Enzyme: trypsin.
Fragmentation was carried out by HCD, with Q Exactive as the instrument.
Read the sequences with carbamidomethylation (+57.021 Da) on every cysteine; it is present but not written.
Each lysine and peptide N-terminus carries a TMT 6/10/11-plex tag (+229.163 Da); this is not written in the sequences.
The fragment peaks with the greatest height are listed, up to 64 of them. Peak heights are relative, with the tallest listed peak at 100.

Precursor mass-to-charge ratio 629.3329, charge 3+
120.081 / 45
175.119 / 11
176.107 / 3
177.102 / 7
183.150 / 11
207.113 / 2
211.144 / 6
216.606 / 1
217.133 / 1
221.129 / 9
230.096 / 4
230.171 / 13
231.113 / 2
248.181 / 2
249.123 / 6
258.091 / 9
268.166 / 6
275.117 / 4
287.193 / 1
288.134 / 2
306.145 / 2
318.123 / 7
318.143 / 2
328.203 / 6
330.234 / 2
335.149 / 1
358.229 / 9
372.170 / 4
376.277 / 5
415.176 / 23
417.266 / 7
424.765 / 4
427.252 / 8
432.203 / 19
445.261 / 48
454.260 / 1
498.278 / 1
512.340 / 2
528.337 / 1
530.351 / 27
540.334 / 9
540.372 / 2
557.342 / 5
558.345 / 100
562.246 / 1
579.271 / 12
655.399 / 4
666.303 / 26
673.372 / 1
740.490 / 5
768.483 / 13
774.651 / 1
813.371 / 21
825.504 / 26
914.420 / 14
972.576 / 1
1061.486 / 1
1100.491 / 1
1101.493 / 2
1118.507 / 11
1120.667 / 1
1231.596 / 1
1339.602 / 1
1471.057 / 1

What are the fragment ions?
175.119 is y1 +R, 335.149 is y2 +C, 432.203 is y3 +P, 216.606 is y3++, 579.271 is y4 +F, 666.303 is y5 +S, 813.371 is y6 +F, 914.420 is y7 +T, 1061.486 is y8 +F, 1118.507 is y9 +G, 1231.596 is y10 +L, 287.193 is b1 +G, 358.229 is b2 +A, 445.261 is b3 +S, 558.345 is b4 +L, 655.399 is b5 +P, 768.483 is b6 +L, 825.504 is b7 +G, 972.576 is b8 +F, 318.123 is y2-NH3, 415.176 is y3-NH3, 562.246 is y4-NH3, 1100.491 is y9-H2O, 1101.493 is y9-NH3, 427.252 is b3-H2O, 540.334 is b4-H2O, 330.234 is a2, 417.266 is a3, 530.351 is a4, 740.490 is a6, 183.150 is internal LP-CO, 211.144 is internal LP, 221.129 is internal FT-CO, 230.096 is internal PC-CO, 231.113 is internal FT-H2O, 249.123 is internal FT, 258.091 is internal PC, 268.166 is internal PLG, 288.134 is internal GFT-H2O, 306.145 is internal GFT, 120.081 is imm. F, 230.171 is whole tag

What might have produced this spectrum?
GASLPLGFTFSFPCR [high, 99%]

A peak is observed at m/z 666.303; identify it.
Identity of m/z 666.303: y5 - the last 5 residues (SFPCR), charge 1+.

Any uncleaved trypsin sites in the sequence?
There are none.

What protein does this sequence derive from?
Hexokinase HKDC1 (HKDC1, Q2TB90), residues 592 to 606.